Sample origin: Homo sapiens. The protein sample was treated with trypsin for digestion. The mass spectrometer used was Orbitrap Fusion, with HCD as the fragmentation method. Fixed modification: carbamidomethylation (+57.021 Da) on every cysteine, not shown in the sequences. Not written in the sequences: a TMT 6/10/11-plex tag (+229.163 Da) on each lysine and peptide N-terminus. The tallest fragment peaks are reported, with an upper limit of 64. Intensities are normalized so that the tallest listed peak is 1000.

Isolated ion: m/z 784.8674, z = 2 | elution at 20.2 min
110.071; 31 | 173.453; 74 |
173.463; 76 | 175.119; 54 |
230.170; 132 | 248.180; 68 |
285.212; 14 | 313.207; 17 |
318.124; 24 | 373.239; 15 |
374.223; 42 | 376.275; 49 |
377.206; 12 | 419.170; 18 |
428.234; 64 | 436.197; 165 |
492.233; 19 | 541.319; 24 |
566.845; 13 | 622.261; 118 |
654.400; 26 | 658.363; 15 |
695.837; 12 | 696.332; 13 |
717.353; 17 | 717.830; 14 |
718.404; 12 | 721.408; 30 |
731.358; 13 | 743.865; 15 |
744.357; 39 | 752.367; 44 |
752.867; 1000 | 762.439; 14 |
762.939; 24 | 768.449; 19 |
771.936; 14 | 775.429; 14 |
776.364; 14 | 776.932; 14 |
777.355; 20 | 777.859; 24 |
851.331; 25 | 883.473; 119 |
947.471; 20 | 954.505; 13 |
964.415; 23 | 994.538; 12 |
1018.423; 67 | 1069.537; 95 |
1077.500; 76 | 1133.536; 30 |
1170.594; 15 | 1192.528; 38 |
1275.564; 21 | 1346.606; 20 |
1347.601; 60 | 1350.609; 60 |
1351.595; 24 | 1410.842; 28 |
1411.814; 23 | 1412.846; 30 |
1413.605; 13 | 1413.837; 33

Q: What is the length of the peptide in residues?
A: 11 residues.

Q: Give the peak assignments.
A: y1 (175.119), intact tag (230.170), y2-NH3 (318.124), b1 (377.206), y3-NH3 (419.170), b2-CH4SO (428.234), y3 (436.197), b2 (492.233), b3-CH4SO (541.319), y5 (622.261), b4-CH4SO (654.400), b4 (718.404), precursor-CH4SO 2+ (752.867), b5-CH4SO (768.449), y7 (851.331), b6-CH4SO (883.473), b6 (947.471), b7-CH4SO (954.505), y8 (964.415), b8-CH4SO (1069.537), y9 (1077.500), b8 (1133.536), y10 (1192.528)

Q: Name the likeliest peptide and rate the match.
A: M(ox)DLLNDADTCR (very high, 99%)